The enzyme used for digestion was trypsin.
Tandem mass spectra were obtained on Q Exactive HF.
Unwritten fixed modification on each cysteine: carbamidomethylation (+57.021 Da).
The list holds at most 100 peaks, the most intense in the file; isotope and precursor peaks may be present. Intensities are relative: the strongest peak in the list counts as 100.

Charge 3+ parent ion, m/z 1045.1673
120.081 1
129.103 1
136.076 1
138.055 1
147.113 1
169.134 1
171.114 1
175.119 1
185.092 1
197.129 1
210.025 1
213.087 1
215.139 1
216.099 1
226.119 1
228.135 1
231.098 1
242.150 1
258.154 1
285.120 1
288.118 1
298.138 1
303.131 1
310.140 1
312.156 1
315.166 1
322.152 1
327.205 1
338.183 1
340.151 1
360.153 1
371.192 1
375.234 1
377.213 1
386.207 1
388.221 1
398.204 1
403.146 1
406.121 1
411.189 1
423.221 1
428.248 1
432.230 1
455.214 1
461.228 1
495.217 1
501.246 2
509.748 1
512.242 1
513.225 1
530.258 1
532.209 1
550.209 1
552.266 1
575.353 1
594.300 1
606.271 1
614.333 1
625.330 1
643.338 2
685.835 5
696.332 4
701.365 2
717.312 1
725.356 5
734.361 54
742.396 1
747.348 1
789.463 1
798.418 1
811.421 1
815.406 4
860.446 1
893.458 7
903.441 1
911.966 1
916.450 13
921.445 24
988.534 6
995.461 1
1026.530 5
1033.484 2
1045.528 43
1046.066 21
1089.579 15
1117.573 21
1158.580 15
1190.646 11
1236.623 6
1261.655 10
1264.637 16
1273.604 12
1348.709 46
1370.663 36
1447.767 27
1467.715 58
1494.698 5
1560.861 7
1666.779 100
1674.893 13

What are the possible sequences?
(pyro)-QVEAERPQPVFTEGDPPDLETNSLYYR, probability 0.99

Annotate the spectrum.
175.119 is y1 | 338.183 is y2 | 501.246 is y3 | 614.333 is y4 | 701.365 is y5 | 815.406 is y6 | 916.450 is y7 | 1158.580 is y9 | 1273.604 is y10 | 1370.663 is y11 | 685.835 is y11^2 | 1467.715 is y12 | 734.361 is y12^2 | 340.151 is b3 | 411.189 is b4 | 696.332 is b6 | 921.445 is b8 | 461.228 is b8^2 | 509.748 is b9^2 | 1117.573 is b10 | 1264.637 is b11 | 1666.779 is b15 | 725.356 is y12-H2O^2 | 903.441 is b8-H2O | 312.156 is a3 | 169.134 is internal PV-CO | 185.092 is internal DP-CO | 197.129 is internal PV | 213.087 is internal DP | 216.099 is internal TN | 226.119 is internal PQ | 231.098 is internal TE | 285.120 is internal TNS-H2O | 288.118 is internal TEG | 303.131 is internal TNS | 310.140 is internal DPP | 315.166 is internal NSL | 403.146 is internal TEGD | 455.214 is internal PDLE | 552.266 is internal PPDLE | 120.081 is imm F | 136.076 is imm Y

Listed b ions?
b3, b4, b6, b8, b9, b10, b11 and b15.